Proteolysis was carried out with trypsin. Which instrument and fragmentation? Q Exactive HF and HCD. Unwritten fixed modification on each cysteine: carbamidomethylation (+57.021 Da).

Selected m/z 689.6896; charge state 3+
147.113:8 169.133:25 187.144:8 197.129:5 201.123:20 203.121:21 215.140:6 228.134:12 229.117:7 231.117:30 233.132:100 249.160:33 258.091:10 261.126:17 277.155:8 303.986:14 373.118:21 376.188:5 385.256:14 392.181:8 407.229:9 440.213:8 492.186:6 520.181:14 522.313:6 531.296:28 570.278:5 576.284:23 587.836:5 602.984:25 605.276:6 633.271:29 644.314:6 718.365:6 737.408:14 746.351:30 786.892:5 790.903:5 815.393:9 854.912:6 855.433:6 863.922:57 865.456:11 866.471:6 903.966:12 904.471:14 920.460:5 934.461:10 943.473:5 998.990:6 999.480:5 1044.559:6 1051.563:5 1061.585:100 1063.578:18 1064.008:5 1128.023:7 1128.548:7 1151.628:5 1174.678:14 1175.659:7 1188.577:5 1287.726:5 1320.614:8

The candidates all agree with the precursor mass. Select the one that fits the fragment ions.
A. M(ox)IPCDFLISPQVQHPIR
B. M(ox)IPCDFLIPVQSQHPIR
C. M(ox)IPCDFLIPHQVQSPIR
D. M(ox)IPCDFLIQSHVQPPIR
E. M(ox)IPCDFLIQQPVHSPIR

Choose B, M(ox)IPCDFLIPVQSQHPIR. The number of matched b and y ions is 9 for A, 11 for B, 8 for C, 8 for D and 8 for E.

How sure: 99%
Fragment assignments: 385.256 -> y3, 522.313 -> y4, 737.408 -> y6, 865.456 -> y7, 1061.585 -> y9, 531.296 -> y9^2, 1174.678 -> y10, 587.836 -> y10^2, 855.433 -> y14^2, 903.966 -> y15^2, 602.984 -> y15^3, 261.126 -> b2, 1044.559 -> y9-NH3, 197.129 -> b2-CH4SO, 233.132 -> a2, 373.118 -> internal PCD, 376.188 -> internal DFL, 633.271 -> internal PCDFL, 746.351 -> internal PCDFLI, 904.471 -> y15^2 isotope